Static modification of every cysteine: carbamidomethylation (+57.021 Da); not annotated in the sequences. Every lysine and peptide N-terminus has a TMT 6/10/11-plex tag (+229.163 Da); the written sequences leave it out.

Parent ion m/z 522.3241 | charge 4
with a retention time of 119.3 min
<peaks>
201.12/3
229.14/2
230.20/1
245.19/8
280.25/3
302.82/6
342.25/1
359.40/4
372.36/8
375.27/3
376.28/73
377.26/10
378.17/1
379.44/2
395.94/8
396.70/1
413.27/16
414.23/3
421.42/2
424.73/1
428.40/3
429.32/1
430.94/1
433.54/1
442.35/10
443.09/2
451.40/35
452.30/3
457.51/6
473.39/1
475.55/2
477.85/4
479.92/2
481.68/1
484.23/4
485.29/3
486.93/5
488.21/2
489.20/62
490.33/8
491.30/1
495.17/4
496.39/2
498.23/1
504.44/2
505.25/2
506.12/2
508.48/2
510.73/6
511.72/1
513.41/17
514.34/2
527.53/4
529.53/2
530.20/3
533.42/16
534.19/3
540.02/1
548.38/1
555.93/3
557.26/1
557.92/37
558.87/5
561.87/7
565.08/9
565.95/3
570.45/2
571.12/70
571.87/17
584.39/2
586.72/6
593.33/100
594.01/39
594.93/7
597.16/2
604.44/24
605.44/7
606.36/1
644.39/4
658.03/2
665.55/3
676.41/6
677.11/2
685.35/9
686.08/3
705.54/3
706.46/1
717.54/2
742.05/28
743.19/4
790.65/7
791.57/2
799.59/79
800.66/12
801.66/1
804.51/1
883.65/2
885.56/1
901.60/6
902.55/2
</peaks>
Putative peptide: LEGDIKAPSLDIK
P(correct): 99%
PTMs: only the fixed ones | Formula: C86[13C]12H167N18[15N]3O27 | Calculated monoisotopic mass: 2085.2654 Da | Bond coverage: 8 of 12 | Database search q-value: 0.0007 | Protein match: Neuroblast differentiation-associated protein AHNAK (AHNAK, Q09666) | Position in protein: 3318-3330 | Taxon: Homo sapiens | Observed mass: 2085.267 Da | Order taken from the database: L1-D4, P8-S9
Fragment annotation:
376.28 y(1)
377.26 y(1)+i
442.35 y(6)-H2O²⁺
451.40 y(6)²⁺
486.93 y(7)²⁺
489.20 y(2)
490.33 y(2)+i
557.92 b(6)²⁺
593.33 b(7)²⁺
604.44 y(3)
605.44 y(3)+i
644.39 b(4)
665.55 y(8)²⁺
685.35 b(9)²⁺
717.54 y(4)
742.05 b(10)²⁺
799.59 b(11)²⁺
901.60 y(6)
902.55 y(6)+i

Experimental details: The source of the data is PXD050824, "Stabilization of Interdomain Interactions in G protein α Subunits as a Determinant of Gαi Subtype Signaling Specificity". The analysed material came from Homo sapiens. Cleavage enzyme: trypsin. Instrument: Orbitrap Fusion (fragmentation by CID). Fragment m/z values are accurate only to about 0.5.